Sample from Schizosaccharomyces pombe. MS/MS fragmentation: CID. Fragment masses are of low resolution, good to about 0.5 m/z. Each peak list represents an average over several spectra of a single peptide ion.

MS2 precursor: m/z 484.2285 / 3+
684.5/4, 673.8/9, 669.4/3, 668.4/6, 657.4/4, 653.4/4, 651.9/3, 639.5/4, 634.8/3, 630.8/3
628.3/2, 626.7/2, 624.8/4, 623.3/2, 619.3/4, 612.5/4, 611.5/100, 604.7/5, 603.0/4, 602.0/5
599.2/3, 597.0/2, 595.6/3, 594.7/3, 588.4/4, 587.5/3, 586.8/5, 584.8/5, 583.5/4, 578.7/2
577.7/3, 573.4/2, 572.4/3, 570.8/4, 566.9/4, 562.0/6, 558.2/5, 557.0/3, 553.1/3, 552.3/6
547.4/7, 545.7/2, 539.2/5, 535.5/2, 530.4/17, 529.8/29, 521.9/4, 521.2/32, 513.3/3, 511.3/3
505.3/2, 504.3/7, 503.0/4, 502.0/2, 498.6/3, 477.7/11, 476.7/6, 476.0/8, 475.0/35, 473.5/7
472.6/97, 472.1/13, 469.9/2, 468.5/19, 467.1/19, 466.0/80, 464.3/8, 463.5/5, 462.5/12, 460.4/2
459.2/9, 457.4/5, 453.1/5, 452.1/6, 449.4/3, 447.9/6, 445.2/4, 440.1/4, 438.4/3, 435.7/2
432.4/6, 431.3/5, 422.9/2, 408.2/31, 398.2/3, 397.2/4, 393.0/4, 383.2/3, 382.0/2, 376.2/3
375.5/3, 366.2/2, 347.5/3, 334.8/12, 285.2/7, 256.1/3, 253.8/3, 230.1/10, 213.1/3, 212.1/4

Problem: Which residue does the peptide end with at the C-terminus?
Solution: Residue: arginine (R).

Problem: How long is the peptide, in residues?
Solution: The peptide is 12 residues long.

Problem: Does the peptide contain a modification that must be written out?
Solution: The answer is no.

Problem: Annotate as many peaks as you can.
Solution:
* 334.8 = y6(2+)
* 466.0 = y8(2+)
* 529.8 = y9(2+)
* 611.5 = y10(2+)
* 230.1 = b2
* 521.2 = b4
* 408.2 = y7(2+) or y10(3+)

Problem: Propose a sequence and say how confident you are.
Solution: DNYQDFVHLGSR
Reliability: very high